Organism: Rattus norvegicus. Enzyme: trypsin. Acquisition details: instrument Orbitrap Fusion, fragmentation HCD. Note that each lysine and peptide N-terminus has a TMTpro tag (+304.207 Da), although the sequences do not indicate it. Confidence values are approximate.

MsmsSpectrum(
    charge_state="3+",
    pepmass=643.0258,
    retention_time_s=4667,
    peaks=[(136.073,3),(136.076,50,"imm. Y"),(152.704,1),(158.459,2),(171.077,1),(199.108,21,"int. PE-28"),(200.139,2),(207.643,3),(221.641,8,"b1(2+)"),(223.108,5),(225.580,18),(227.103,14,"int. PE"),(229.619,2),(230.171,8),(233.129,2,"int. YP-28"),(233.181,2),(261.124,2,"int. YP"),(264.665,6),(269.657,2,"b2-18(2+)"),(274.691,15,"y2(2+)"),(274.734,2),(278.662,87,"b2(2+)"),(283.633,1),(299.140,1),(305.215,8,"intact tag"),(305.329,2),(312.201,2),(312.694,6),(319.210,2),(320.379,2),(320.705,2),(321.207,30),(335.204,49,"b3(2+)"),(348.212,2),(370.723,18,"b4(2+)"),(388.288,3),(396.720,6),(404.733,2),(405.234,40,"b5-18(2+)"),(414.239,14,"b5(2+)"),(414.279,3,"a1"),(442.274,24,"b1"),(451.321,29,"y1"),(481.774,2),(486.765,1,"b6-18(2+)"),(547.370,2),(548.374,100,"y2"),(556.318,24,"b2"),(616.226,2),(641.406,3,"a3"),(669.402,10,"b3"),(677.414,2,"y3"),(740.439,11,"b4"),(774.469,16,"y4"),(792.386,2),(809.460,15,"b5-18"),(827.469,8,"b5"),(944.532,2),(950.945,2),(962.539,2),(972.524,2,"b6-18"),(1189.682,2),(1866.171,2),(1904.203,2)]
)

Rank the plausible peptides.
HNLASYYPEPK (99%)

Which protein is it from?
Malic enzyme (Me3, A0A0G2K4C6), residues 613 to 623; number of other genes with the same peptide: 1.

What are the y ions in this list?
y1, y2, y3 and y4.